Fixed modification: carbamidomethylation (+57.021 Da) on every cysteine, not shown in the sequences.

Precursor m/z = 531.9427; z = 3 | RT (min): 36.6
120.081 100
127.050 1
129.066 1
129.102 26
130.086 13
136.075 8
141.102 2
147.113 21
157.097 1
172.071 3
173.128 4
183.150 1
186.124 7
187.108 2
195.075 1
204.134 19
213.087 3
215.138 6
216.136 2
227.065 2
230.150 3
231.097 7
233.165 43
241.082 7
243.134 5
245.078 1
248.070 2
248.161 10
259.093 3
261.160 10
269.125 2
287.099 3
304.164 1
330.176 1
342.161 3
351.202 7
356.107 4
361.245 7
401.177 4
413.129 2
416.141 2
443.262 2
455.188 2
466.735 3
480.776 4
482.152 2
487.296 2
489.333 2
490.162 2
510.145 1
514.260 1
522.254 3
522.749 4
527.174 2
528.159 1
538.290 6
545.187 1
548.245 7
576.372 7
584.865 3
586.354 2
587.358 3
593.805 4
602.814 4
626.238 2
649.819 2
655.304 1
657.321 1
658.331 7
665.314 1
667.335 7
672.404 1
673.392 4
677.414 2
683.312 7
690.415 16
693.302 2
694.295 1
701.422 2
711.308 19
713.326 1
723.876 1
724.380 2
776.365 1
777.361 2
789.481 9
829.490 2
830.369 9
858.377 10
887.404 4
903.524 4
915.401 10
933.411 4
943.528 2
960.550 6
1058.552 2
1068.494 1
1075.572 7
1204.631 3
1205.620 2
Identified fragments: y1 +K 147.113, y2 +T 248.161, y3 +L 361.245, y4 +K 489.333, y5 +S 576.372, y6 +N 690.415, y7 +V 789.481, y8 +N 903.524, y9 +G 960.550, y9^2 480.776, y10 +D 1075.572, y10^2 538.290, y11 +E 1204.631, y11^2 602.814, y12^2 +E 667.335, y13^2 +L 723.876, b2 +FL 261.160, y1-H2O 129.102, y1-NH3 130.086, y2-H2O 230.150, y6-H2O 672.404, y6-NH3 673.392, y8-H2O^2 443.262, y9-NH3 943.528, y10-NH3 1058.552, y11-H2O^2 593.805, y12-H2O^2 658.331, b12-NH3^2 665.314, a2 233.165, internal-GN 172.071, internal-LT 215.138, internal-SK 216.136, internal-ED-H2O 227.065, internal-EE-CO 231.097, internal-EE-H2O 241.082, internal-LE 243.134, internal-ED 245.078, internal-EE 259.093, internal-DGN 287.099, internal-NSK 330.176, internal-EDGN 416.141, F immonium 120.081, y13^2 13C 724.380
Proposed sequence: FLEEDGNVNSKLTK 99%
Calculated monoisotopic mass: 1592.8046 Da
Backbone bonds with an ion: 13 of 13
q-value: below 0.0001
Protein match: Coagulation factor XIII A chain (F13A1, P00488)
Position in protein: 354-367
Specificity: one end was not made by the enzyme

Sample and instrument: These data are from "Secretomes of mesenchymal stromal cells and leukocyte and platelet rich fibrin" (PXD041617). Taxonomy: Homo sapiens. The protease used was trypsin. The instrument in this experiment was LTQ Orbitrap Elite; ions were fragmented by HCD.